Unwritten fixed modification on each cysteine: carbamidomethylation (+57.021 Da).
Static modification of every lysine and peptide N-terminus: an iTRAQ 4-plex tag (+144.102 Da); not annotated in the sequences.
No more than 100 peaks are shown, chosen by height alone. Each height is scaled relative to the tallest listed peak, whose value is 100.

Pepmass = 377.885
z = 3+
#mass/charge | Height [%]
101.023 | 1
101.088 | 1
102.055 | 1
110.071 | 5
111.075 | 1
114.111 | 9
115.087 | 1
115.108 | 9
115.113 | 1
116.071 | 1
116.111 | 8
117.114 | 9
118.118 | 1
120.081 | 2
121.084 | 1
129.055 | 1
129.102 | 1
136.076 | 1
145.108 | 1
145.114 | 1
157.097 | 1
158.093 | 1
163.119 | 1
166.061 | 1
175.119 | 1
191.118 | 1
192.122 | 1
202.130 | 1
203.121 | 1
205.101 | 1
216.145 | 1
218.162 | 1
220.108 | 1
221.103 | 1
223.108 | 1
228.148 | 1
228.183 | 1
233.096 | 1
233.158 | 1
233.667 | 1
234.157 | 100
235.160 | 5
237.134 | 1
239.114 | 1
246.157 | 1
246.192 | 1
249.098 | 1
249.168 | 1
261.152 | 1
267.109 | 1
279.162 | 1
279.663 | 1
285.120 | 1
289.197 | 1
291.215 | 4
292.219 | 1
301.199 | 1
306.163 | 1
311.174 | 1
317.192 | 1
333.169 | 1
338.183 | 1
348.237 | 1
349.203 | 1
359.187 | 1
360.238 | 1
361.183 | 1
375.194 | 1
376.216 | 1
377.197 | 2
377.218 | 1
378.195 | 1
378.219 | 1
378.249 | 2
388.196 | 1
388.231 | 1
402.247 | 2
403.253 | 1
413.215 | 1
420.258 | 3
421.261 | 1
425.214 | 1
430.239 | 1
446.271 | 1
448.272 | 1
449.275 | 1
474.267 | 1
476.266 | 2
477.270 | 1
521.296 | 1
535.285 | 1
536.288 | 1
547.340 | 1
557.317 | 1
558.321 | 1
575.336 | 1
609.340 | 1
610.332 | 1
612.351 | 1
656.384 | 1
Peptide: TMVVHEK - 99%
Formula: C44[13C]6H86N12[15N]2O13S | Bonds covered: 5 of 6 | Taxon: Mus musculus | Precursor neutral mass: 1130.633 Da | Stretches of unproven order: M2-V3
Matched peaks:
ion	m/z
immonium E	102.055
immonium H	110.071
immonium H isotope	111.075
reporter	114.111
reporter	115.108
reporter	115.113
reporter	116.111
reporter	117.114
reporter isotope	118.118
whole tag	145.108
a1	218.162
b1	246.157
y3^2+	279.162
y3^2+ isotope	279.663
y1	291.215
y1 isotope	292.219
a2	349.203
b2-H2O	359.187
y2-H2O	402.247
y2-H2O isotope	403.253
y2	420.258
y2 isotope	421.261
a3	448.272
a3 isotope	449.275
b3	476.266
b3 isotope	477.270
a4	547.340
y3	557.317
y3 isotope	558.321
b4	575.336
y4	656.384

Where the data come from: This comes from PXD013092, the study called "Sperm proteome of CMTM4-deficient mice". The sample was prepared from Mus musculus. The sample: material: sperm; itraq mix: Cmtm4 knockout and wild type. enzyme=trypsin. Instrument: Q Exactive.